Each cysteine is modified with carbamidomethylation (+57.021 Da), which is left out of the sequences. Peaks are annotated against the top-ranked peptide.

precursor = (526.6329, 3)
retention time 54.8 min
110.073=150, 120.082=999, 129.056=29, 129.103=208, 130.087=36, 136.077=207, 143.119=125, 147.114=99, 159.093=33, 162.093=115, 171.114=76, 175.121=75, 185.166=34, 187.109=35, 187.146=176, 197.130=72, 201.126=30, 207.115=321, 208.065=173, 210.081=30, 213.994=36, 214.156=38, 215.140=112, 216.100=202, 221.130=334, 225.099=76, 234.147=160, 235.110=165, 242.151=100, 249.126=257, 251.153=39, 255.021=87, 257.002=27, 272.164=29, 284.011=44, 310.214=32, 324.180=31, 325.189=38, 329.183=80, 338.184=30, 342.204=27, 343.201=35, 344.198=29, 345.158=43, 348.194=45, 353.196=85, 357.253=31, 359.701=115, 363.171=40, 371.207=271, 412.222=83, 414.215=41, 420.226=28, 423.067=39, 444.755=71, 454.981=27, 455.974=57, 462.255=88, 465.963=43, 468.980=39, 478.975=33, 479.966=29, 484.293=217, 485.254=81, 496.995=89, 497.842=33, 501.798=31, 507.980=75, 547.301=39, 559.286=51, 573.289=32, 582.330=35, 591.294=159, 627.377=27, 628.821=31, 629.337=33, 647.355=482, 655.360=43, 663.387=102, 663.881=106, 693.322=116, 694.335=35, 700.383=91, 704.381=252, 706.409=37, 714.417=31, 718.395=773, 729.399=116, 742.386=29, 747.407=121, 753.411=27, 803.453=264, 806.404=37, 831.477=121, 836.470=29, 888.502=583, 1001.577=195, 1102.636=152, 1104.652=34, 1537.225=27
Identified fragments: 147.114 -> y1 +K | 234.147 -> y2 +S | 371.207 -> y3 +H | 484.293 -> y4 +L | 647.355 -> y5 +Y | 324.180 -> y5(2+) | 718.395 -> y6 +A | 359.701 -> y6(2+) | 831.477 -> y7 +I | 888.502 -> y8 +G | 444.755 -> y8(2+) | 1001.577 -> y9 +L | 1102.636 -> y10 +T | 235.110 -> b2 +FS | 363.171 -> b3 +Q | 747.407 -> b7 | 129.103 -> y1-H2O | 130.087 -> y1-NH3 | 353.196 -> y3-H2O | 700.383 -> y6-H2O | 663.387 -> y12-H2O(2+) | 663.881 -> y12-NH3(2+) | 345.158 -> b3-H2O | 559.286 -> b5-H2O | 729.399 -> b7-H2O | 207.115 -> a2 | 143.119 -> int LG-CO | 171.114 -> int LG | 187.146 -> int LT-CO | 197.130 -> int LT-H2O | 214.156 -> int QL-CO | 215.140 -> int LT | 216.100 -> int SQ | 225.099 -> int HS | 242.151 -> int QL | 251.153 -> int LH | 272.164 -> int TLG | 325.189 -> int QLT-H2O | 329.183 -> int SQL | 338.184 -> int LHS | 343.201 -> int QLT | 348.194 -> int IAY | 414.215 -> int YLH | 485.254 -> int AYLH | 110.073 -> Imm-H | 120.082 -> Imm-F | 136.077 -> Imm-Y
Candidate: FSQLTLGIAYLHSK
Conf.: 0.99
Lower-ranked matches: none in contention
Molecular formula: C74H116N18O20
Share of listed intensity explained: 68%
Bonds covered: 12 of 13
Protein match: Testis-specific serine/threonine-protein kinase 4 (TSSK4, Q6SA08)
Position in protein: 129-142

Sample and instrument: Species: Homo sapiens. MS/MS fragmentation: HCD.